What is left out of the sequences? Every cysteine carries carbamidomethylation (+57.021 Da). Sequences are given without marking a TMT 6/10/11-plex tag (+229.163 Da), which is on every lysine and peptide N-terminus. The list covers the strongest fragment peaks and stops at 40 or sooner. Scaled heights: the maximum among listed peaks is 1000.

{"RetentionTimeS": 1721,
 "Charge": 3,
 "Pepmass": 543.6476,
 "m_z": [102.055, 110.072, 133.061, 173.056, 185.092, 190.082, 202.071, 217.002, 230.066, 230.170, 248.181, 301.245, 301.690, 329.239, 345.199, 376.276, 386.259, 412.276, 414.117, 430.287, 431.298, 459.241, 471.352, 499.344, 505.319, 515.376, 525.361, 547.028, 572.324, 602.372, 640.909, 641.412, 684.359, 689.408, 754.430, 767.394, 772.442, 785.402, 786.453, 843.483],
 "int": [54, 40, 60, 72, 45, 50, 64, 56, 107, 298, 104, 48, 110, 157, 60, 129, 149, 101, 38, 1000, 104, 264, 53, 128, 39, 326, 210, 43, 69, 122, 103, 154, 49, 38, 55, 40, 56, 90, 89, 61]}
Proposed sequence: APSSLSAPSPEK
Probability: 99%
Also possible: n/a
PTMs: only the fixed ones
Elemental formula: C66[13C]8H123N15[15N]2O23
Calculated mass: 1627.9187 Da
Intensity explained: 23%
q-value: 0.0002
Taxon: Rattus norvegicus
Order taken from the database: A1-S4, L5-S6
Labelled peaks: 102.06 [Imm-E], 230.17 [intact tag], 301.69 [y3^2], 376.28 [y1], 505.32 [y2], 572.32 [b4], 602.37 [y3], 689.41 [y4], 754.43 [b6-H2O], 772.44 [b6], 786.45 [y5], 843.48 [b7]

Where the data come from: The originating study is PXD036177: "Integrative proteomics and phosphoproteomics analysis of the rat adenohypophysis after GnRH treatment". Organism of origin: Rattus norvegicus. Sample details: material: adenohypophysis; multiplexed conditions: negative control and GnRH (gonadorelin) treated. The enzyme used for digestion was trypsin. Peptides were fragmented with HCD and the spectra were recorded on Q Exactive HF.